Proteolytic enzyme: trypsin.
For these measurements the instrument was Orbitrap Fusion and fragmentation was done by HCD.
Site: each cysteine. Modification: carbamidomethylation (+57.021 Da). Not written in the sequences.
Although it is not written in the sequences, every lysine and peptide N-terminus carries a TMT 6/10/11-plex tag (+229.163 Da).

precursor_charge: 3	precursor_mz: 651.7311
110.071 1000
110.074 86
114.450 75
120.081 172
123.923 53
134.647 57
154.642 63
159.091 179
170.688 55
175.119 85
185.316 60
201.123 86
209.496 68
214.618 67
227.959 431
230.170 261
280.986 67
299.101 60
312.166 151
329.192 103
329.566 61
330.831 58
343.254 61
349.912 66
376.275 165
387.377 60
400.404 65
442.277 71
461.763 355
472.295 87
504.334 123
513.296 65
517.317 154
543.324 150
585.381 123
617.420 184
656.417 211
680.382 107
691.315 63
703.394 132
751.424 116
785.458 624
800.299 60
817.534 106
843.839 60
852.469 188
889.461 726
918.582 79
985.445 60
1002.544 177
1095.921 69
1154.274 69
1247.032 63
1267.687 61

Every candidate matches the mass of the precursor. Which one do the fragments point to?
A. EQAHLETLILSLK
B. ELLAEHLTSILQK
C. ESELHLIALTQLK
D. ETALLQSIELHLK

Best fit: B
Compare the matched b and y ions: 1 for A, 10 for B, 2 for C and 1 for D.

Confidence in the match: 98%
Annotation: imm. H (110.07); b5 (785.46); b6^2 (461.76); cleaved tag (230.17); b4 (656.42); y3 (617.42); y1 (376.28); b3 (585.38); y2 (504.33); y5 (817.53); b2 (472.30); y6 (918.58)